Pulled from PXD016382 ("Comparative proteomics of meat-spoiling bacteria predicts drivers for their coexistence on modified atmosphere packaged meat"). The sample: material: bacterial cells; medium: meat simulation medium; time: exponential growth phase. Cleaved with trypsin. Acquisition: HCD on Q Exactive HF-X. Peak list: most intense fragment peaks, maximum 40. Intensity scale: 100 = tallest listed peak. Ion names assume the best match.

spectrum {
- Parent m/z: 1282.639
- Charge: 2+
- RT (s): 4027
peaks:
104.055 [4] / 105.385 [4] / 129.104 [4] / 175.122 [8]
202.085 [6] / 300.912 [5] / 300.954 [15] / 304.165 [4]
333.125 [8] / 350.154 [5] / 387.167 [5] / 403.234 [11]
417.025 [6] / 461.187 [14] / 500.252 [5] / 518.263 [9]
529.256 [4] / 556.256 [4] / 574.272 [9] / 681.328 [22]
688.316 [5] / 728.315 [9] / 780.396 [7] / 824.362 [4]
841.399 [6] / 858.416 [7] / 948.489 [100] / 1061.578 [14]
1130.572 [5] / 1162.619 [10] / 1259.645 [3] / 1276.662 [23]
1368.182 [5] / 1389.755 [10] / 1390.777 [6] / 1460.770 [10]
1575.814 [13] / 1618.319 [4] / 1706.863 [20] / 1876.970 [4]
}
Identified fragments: y1 +R 175.122; y2 +E 304.165; y3 +V 403.234; y4 +D 518.263; y5 +Y 681.328; y6 +V 780.396; y8 +PA 948.489; y9 +L 1061.578; y10 +T 1162.619; y11 +N 1276.662; y12 +L 1389.755; y14 +DA 1575.814; y15 +M 1706.863; y17 +GI 1876.970; b2 +NS 202.085; b3 +M 333.125; b4 +Q 461.187; b5 +L 574.272; b6 +N 688.316; b8 +GI 858.416; y4-H2O 500.252; y11-NH3 1259.645; b5-H2O 556.256; b7-NH3 728.315; b8-NH3 841.399; Imm-M 104.055
Peptide candidates:
* NSMQLNGIMDALNTLPAVYDVER: almost certain
Modifications: none | Molecular formula: C109H178N30O37S2 | Calculated mass: 2563.2411 Da | Bond coverage: 18 of 22 | Measured neutral mass: 2563.263 Da | Stretches of unproven order: N1-S2, G7-I8, D10-A11, P16-A17